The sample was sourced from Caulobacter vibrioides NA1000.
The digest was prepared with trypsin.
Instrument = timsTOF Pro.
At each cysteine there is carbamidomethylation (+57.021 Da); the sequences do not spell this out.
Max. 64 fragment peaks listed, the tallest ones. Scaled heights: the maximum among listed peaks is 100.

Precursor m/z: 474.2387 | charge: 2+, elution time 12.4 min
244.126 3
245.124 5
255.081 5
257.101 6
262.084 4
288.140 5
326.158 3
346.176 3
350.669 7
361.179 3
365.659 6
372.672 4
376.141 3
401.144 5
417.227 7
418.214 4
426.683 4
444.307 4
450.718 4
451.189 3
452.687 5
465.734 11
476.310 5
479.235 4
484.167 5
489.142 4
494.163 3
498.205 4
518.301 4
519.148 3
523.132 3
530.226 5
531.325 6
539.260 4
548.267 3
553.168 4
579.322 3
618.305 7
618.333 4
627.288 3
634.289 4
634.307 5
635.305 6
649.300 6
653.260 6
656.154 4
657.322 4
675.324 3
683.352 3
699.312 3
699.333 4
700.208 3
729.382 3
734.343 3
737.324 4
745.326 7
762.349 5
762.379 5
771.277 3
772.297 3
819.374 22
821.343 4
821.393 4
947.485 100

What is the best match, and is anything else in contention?
KGQSWEGR - 0.98

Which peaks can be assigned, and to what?
361.179 y3, 372.672 y6-H2O^2, 465.734 p-NH3^2, 530.226 y4-NH3, 634.289 y5, 699.312 b6-NH3, 745.326 y6-NH3, 762.349 y6, 819.374 y7

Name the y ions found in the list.
y3, y5, y6 and y7.

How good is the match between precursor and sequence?
From the calculated m/z, 474.2383, an error of +0.8 ppm follows.

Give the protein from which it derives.
Polyferredoxin protein fixG (fixG, A0A0H3C861), residues 273 to 280.

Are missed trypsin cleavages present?
The sequence shows 1: after K1.